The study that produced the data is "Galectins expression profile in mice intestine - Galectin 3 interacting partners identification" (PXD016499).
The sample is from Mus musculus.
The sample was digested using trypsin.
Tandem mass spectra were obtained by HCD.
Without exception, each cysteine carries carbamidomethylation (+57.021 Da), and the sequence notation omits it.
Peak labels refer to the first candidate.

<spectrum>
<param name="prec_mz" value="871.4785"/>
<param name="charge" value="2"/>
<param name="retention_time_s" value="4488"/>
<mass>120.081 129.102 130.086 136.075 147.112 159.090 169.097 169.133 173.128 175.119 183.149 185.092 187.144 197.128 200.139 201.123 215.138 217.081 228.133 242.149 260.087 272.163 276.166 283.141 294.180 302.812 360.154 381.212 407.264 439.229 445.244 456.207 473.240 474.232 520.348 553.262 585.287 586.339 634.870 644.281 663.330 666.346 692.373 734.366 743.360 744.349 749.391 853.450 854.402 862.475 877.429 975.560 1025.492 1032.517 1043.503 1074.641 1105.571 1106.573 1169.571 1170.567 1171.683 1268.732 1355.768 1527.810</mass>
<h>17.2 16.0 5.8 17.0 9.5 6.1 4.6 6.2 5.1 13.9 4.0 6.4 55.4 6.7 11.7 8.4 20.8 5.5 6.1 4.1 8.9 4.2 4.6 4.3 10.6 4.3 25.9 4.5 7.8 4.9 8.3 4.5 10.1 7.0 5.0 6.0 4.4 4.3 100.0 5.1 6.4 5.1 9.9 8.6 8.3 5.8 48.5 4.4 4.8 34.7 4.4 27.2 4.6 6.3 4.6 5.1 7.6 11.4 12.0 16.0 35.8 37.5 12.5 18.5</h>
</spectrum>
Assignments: 175.12 y1 +R | 276.17 y2 +T | 439.23 y3 +Y | 692.37 y6 +GPV | 749.39 y7 +G | 862.48 y8 +L | 975.56 y9 +L | 1171.68 y11 +PV | 586.34 y11 2+ | 1268.73 y12 +P | 634.87 y12 2+ | 1355.77 y13 +S | 1527.81 y15 +GD | 215.14 b2 +TI | 272.16 b3 +G | 197.13 b2-H2O | 456.21 b5-H2O | 553.26 b6-H2O | 187.14 a2 | 185.09 internal SP | 228.13 internal LGG | 260.09 internal GDS | 294.18 internal PPV | 381.21 internal SPPV | 407.26 internal PPVL | 520.35 internal PPVLL | 136.08 Imm-Y
Sequence: TIGDSPPVLLGGPVYTR (almost certain)
Precursor error: +0.8 ppm; Cleavages seen: 12 of 16; Protein: FERM, ARHGEF and pleckstrin domain-containing protein 2 (Farp2, Q91VS8); Measured neutral mass: 1740.942 Da; Stretches of unproven order: T1-I2, P7-V8, G12-V14